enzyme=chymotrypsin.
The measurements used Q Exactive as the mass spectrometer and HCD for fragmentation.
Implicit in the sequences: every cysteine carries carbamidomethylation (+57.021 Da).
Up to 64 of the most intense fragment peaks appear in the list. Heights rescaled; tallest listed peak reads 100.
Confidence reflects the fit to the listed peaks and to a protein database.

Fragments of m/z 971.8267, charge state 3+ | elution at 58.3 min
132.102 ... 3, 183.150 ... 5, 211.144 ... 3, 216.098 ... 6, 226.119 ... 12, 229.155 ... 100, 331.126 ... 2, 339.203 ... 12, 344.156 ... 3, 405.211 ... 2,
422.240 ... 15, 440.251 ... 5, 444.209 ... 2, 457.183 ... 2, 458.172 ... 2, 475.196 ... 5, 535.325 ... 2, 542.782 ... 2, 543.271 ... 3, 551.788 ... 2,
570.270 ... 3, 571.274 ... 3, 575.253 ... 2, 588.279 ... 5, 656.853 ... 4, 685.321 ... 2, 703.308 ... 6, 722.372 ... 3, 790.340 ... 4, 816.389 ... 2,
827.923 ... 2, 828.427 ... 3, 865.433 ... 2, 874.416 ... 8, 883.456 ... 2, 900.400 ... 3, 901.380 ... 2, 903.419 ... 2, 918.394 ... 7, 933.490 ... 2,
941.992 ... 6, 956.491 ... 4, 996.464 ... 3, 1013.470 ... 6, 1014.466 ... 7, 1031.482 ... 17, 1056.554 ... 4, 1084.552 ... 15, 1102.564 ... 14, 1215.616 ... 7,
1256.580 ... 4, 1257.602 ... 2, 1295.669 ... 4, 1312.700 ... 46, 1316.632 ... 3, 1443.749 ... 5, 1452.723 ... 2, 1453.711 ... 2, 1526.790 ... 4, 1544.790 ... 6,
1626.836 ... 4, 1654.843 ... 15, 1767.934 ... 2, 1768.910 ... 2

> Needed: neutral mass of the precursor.
2912.458 Da, which is the difference m/z − 1.00728 multiplied by 3.

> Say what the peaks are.
m/z 132.102: y1
m/z 229.155: y2
m/z 1102.564: y10
m/z 551.788: y10(2+)
m/z 1312.700: y12
m/z 656.853: y12(2+)
m/z 1443.749: y13
m/z 722.372: y13(2+)
m/z 1544.790: y14
m/z 941.992: y17(2+)
m/z 216.098: b3
m/z 344.156: b4
m/z 475.196: b5
m/z 588.279: b6
m/z 703.308: b7
m/z 790.340: b8
m/z 918.394: b9
m/z 1031.482: b10
m/z 211.144: y2-H2O
m/z 339.203: y3-H2O
m/z 1084.552: y10-H2O
m/z 542.782: y10-H2O(2+)
m/z 543.271: y10-NH3(2+)
m/z 1295.669: y12-NH3
m/z 1526.790: y14-H2O
m/z 1767.934: y16-H2O
m/z 1768.910: y16-NH3
m/z 933.490: y17-NH3(2+)
m/z 457.183: b5-H2O
m/z 458.172: b5-NH3
m/z 570.270: b6-H2O
m/z 901.380: b9-NH3
m/z 1013.470: b10-H2O
m/z 1452.723: b14-H2O
m/z 1453.711: b14-NH3
m/z 226.119: int PQ
m/z 331.126: int DSQ
m/z 440.251: int PQLT
m/z 444.209: int LDSQ
m/z 1014.466: b10-H2O iso1

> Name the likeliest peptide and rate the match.
GASQMLDSQLPQLTMPLPRYGSGQQPL (prob. 99%)

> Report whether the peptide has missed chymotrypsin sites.
After L6, L13 and Y20; 3 in total.